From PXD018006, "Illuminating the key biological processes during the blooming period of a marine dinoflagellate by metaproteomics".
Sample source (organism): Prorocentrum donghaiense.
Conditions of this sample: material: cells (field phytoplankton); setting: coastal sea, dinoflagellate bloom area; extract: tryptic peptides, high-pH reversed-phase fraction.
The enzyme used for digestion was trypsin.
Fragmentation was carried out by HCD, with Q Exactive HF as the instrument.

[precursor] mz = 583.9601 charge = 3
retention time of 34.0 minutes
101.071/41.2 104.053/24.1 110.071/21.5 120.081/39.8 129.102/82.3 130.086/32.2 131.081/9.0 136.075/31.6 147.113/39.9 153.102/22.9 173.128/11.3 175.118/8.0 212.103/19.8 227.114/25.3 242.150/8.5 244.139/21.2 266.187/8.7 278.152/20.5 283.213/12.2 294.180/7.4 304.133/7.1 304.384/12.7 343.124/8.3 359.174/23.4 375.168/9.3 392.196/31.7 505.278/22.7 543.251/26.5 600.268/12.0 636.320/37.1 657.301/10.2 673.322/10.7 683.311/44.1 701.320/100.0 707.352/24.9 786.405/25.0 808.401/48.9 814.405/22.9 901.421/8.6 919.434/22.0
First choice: SRPSN[Deamidated]GTLQTAMLNMK
Probability: 95%
Alternatives: none in contention
Modifications: deamidation on N5; Theoretical neutral mass: 1748.8549 Da; Precursor mass error: +2.0 ppm; Share of listed intensity explained: 77%; Bond coverage: 12 of 15; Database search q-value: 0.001; Observed mass: 1748.858 Da
Assigned peaks: y1 (147.113); y2 (278.152); y3 (392.196); y4 (505.278); y5 (636.320); y6 (707.352); y7 (808.401); b2 (244.139); b5 (543.251); b6 (600.268); b7 (701.320); b8 (814.405); y1-H2O (129.102); y1-NH3 (130.086); y3-NH3 (375.168); y8-NH3 (919.434); b2-NH3 (227.114); b7-H2O (683.311); a7 (673.322); a8 (786.405); internal LQ (242.150); internal TAM (304.133); internal MLN (359.174); Imm-Q (101.071); Imm-M (104.053)